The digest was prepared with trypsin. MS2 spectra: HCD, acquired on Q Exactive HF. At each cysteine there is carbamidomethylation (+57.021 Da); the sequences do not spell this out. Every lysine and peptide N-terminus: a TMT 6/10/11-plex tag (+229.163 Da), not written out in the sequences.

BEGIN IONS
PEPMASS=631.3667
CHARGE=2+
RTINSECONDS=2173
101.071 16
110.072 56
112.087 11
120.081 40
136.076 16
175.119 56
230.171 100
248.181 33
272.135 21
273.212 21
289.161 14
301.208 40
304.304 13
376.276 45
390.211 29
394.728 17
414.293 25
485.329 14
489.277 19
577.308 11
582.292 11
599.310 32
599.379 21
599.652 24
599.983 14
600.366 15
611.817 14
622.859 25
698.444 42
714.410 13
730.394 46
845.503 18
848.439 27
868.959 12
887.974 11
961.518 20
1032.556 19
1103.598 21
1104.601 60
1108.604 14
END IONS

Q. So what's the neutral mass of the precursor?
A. 1260.719 Da = 2 × (m/z − 1.00728).

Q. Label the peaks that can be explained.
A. 101.07 -> imm. Q | 112.09 -> imm. R-NH3 | 120.08 -> imm. F | 175.12 -> y1 | 230.17 -> whole tag | 272.14 -> y2-NH3 | 273.21 -> a1 | 289.16 -> y2 | 301.21 -> b1 | 414.29 -> b2 | 485.33 -> b3 | 599.38 -> b4 | 622.86 -> precursor-NH3++ | 698.44 -> b5 | 845.50 -> b6 | 848.44 -> y7 | 961.52 -> y8

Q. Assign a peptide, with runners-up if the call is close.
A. AIANVFQNR
How sure: confident